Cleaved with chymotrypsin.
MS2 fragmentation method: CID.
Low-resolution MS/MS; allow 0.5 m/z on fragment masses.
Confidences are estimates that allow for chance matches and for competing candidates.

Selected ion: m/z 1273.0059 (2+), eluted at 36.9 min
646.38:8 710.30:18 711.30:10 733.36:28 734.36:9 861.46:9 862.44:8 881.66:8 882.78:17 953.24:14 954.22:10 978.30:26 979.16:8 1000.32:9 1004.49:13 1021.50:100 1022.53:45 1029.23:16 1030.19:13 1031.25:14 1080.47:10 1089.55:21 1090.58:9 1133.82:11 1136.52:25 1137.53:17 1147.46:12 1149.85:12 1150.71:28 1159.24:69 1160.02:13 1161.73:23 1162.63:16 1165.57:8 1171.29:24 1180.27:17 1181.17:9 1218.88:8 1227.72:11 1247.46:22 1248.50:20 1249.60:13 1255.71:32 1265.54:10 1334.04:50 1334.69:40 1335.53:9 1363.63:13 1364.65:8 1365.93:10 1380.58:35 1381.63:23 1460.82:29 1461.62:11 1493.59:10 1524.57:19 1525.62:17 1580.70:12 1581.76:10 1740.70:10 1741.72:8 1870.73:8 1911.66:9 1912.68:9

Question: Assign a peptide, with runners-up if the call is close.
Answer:
#1 VEGTC[Carbamidomethyl]EEC[Carbamidomethyl]SIDEDC[Carbamidomethyl]KSNNGRW: 99%

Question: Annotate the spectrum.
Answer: 646.38 (y5), 733.36 (y6), 734.36 (y6 isotope), 861.46 (y7), 1004.49 (y8-NH3), 1021.50 (y8), 1022.53 (y8 isotope), 1136.52 (y9), 1137.53 (y9 isotope), 1147.46 (b10-H2O), 1159.24 (y19++), 1165.57 (b10), 1265.54 (y10), 1380.58 (y11), 1381.63 (y11 isotope), 1493.59 (y12), 1524.57 (b13), 1525.62 (b13 isotope), 1580.70 (y13), 1581.76 (y13 isotope), 1740.70 (y14), 1741.72 (y14 isotope)

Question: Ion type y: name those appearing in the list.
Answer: y5, y6, y7, y8, y9, y10, y11, y12, y13, y14 and y19.

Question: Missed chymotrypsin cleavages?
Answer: Missed sites: 0.

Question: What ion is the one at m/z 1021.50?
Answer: The peak at m/z 1021.50 is the ion y8, which here means the last 8 residues (CKSNNGRW), charge 1+.